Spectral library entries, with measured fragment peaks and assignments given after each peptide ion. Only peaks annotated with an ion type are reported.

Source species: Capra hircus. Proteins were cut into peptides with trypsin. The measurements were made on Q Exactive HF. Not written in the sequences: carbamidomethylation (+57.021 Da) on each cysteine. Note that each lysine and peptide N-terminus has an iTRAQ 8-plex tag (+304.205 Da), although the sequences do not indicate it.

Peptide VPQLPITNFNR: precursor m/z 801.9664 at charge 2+
101.071 50 <imm(Q)>
175.119 124 <y1>
183.150 67 <int LP-CO>
198.125 29 <int PQ-CO>
211.145 37 <int LP>
216.098 26 <int TN>
226.119 214 <int PQ>
272.136 31 <y2-NH3>
339.202 119 <int PQL>
376.281 160 <a1>
404.277 462 <b1>
426.236 34 <int PITN>
533.246 42 <y4-NH3>
573.301 36 <int PITNF>
651.327 49 <y5>
687.346 27 <int PITNFN>
764.410 33 <y6>
844.429 75 <y7-NH3>
861.460 242 <y7>
957.507 28 <y8-NH3>
974.536 96 <y8>
1102.609 36 <y9>
1182.630 97 <y10-NH3>
1199.654 999 <y10>
Confidence in the match: secure, 99%

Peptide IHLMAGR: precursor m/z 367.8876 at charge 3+
104.053 25 <imm(M)>
110.071 999 <imm(H)>
112.087 35 <imm(R-NH3)>
129.066 10 <int AG>
158.092 81 <y1-NH3>
175.090 27 <int MA-CO>
175.119 93 <y1>
203.085 20 <int MA>
215.114 64 <y2-NH3>
217.137 43 <int LM-CO>
223.156 61 <int HL-CO>
232.141 22 <y2>
245.132 41 <int LM>
251.151 44 <int HL>
278.180 52 <b2++>
286.150 74 <y3-NH3>
303.178 71 <y3>
342.684 13 <y6++>
390.298 59 <a1>
417.190 32 <y4-NH3>
418.293 271 <b1>
434.218 206 <y4>
527.358 21 <a2>
547.302 173 <y5>
555.354 29 <b2>
684.361 26 <y6>
Confidence in the match: secure, 99%

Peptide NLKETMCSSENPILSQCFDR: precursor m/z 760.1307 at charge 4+
101.071 69 <imm(Q)>
102.055 137 <imm(E)>
104.053 88 <imm(M)>
133.043 172 <imm(C(cam))>
175.119 464 <y1>
183.149 448 <int PI-CO>
211.144 136 <int PI>
216.098 77 <int SQ>
305.209 153 <tag ion>
419.249 287 <b1>
437.213 74 <y3>
482.819 289 <b3++>
532.329 121 <b2>
547.340 389 <b4++>
588.860 175 <b5-H2O++>
597.246 172 <y4>
597.866 323 <b5++>
654.385 71 <b6-H2O++>
663.385 279 <b6++>
708.278 76 <y5-NH3>
725.303 147 <y5>
743.404 189 <b7++>
777.915 99 <b8-H2O++>
786.916 129 <b8++>
812.332 682 <y6>
821.427 178 <b9-H2O++>
830.431 106 <b9++>
885.945 108 <b10-H2O++>
894.956 207 <b10++>
907.409 71 <y7-H2O>
925.419 999 <y7>
943.465 117 <b11-NH3++>
951.973 487 <b11++>
1038.511 132 <y8>
1135.557 214 <y9>
Confidence in the match: secure, 99%

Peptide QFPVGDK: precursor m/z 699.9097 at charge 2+
305.209 255 <tag ion>
369.177 130 <int PVGD>
405.277 91 <a1>
433.267 999 <b1>
451.315 417 <y1>
552.340 262 <a2>
566.339 57 <y2>
580.333 358 <b2>
623.366 182 <y3>
819.486 372 <y5>
948.514 85 <b6>
966.535 90 <y6>
Confidence in the match: probable, 95%